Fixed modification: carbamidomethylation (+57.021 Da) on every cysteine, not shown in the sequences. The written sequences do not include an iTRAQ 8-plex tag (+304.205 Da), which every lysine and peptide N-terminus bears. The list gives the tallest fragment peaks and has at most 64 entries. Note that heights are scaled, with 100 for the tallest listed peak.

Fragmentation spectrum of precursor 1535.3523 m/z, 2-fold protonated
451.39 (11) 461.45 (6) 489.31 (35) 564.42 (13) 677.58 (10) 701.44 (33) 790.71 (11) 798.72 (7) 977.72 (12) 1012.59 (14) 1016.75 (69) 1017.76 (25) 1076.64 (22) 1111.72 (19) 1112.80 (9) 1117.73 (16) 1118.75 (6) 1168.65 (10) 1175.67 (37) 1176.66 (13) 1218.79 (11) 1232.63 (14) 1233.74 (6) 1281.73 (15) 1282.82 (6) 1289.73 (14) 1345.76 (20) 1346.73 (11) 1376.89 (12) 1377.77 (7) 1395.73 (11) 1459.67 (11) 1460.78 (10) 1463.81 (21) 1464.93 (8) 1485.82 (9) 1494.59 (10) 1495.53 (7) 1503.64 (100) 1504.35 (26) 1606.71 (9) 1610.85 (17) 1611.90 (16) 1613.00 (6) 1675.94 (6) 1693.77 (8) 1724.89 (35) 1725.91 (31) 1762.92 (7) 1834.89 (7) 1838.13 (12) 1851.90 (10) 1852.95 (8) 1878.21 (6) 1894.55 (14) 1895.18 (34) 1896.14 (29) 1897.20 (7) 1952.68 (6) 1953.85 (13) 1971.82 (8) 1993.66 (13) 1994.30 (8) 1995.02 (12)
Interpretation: ALPDM(ox)EVVGLNFSSATTPELLLK
Confidence in the match: 99%
Mods: oxidation on M5; Molecular formula: C124[13C]14H229N31[15N]2O42S; Monoisotopic mass: 3068.6929 Da; Intensity explained: 71%; Bond coverage: 19 of 22
Peak annotations: 451.39 y1 | 461.45 a2 | 489.31 b2 | 564.42 y2 | 677.58 y3 | 701.44 b4 | 790.71 y4 | 977.72 b6 | 1016.75 y6 | 1017.76 y6 M+1 | 1076.64 b7 | 1111.72 y18^2 | 1117.73 y7 | 1118.75 y7 M+1 | 1175.67 b8 | 1176.66 b8 M+1 | 1218.79 y8 | 1232.63 b9 | 1233.74 b9 M+1 | 1289.73 y9 | 1345.76 b10 | 1346.73 b10 M+1 | 1376.89 y10 | 1377.77 y10 M+1 | 1459.67 b11 | 1460.78 b11 M+1 | 1463.81 y11 | 1464.93 y11 M+1 | 1606.71 b12 | 1610.85 y12 | 1611.90 y12 M+1 | 1675.94 b13-18 | 1693.77 b13 | 1724.89 y13 | 1725.91 y13 M+1 | 1762.92 b14-18 | 1834.89 b15-17 | 1838.13 y14 | 1851.90 b15 | 1852.95 b15 M+1 | 1878.21 y15-17 | 1895.18 y15 | 1896.14 y15 M+1 | 1994.30 y16

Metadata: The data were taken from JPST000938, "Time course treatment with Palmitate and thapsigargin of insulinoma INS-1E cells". Organism(s): Rattus rattus. Sample conditions: material: INS-1E insulinoma cells; strain: INS-1E. Digestion protease: trypsin. Instrument: LTQ Orbitrap Velos; fragmentation: CID. Expect fragment mass errors of up to 0.5 m/z.